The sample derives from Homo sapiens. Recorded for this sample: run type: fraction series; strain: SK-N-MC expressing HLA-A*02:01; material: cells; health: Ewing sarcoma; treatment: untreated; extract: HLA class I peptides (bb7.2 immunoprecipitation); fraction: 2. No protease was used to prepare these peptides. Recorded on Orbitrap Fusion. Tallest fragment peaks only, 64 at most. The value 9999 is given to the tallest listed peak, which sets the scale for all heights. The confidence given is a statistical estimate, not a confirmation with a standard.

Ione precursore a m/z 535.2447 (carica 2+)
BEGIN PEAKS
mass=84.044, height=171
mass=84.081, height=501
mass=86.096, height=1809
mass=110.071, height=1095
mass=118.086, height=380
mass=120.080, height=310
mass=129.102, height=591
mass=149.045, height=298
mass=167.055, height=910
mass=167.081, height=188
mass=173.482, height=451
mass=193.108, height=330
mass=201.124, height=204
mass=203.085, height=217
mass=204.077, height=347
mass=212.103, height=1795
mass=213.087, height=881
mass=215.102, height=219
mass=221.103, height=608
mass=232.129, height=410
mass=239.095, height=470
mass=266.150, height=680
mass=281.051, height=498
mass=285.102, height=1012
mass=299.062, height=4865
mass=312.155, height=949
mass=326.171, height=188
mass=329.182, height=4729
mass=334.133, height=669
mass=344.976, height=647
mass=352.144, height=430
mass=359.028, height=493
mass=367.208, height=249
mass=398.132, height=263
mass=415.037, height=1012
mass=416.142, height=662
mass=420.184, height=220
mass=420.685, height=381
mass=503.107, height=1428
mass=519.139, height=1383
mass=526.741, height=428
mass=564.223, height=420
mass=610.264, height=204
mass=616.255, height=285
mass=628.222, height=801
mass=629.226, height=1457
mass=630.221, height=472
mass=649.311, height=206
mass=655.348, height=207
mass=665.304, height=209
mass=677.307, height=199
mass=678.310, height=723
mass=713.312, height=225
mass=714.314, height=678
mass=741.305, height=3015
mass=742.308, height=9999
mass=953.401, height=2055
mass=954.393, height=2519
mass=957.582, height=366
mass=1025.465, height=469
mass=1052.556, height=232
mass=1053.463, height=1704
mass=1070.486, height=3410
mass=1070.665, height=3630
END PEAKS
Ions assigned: 86.096 -> Imm-L/I; 110.071 -> Imm-H; 118.086 -> y(1); 215.102 -> y(2)-NH3; 221.103 -> b(2)-CH4SO; 232.129 -> y(2); 285.102 -> b(2); 312.155 -> y(3)-NH3; 326.171 -> internal PDL; 329.182 -> y(3); 352.144 -> b(3)-CH4SO; 398.132 -> b(3)-H2O; 416.142 -> b(3); 564.223 -> b(5)-CH4SO; 628.222 -> b(5); 677.307 -> b(6)-CH4SO; 713.312 -> a(6); 741.305 -> b(6)
Best hit: HM[Oxidation]MPDLPNV (probable, 95%)
PTMs: oxidation on M2
Calculated monoisotopic mass: 1068.4732 Da
Precursor error: +1.5 ppm
Matched intensity: 26%
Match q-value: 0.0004
Protein match: Elongator complex protein 3 (ELP3, Q9H9T3)
Position in protein: 284-292
Species: Homo sapiens